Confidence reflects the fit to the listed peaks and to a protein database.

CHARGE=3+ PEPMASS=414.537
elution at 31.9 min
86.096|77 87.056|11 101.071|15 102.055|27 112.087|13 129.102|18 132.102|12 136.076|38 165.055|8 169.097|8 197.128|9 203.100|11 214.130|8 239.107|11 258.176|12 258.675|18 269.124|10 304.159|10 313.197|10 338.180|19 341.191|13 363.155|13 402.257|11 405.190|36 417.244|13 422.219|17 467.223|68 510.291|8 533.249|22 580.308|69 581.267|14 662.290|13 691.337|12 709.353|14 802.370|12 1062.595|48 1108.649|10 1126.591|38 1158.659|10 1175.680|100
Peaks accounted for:
mz,ion
86.096,Imm-L/I
101.071,Imm-Q
102.055,Imm-E
112.087,Imm-R-NH3
136.076,Imm-Y
203.100,b(3) 2+
338.180,y(2)
341.191,b(3)-CH4SO
405.190,b(3)
467.223,y(3)
533.249,b(4)
580.308,y(4)
662.290,b(5)
691.337,y(5)-H2O
709.353,y(5)
Match: RTM(+15.99)QEIERY - high, 99%
PTMs: oxidation on M3; Calculated monoisotopic mass: 1240.5870 Da; Intensity explained: 50%; Bonds covered: 5 of 8; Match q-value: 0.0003; Source protein: Histone-lysine N-methyltransferase SETDB1 (SETDB1, Q15047); Protein positions: 636-644; Taxon: Homo sapiens; Order not shown by the fragments: R1-M3, R8-Y9

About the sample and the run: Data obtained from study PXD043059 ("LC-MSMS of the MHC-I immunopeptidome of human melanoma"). The sample under study is from Homo sapiens. Experimental condition: extract: MHC class I immunoprecipitated peptides. Digestion protocol: none (no protease). What were the spectra measured on? orbitrap.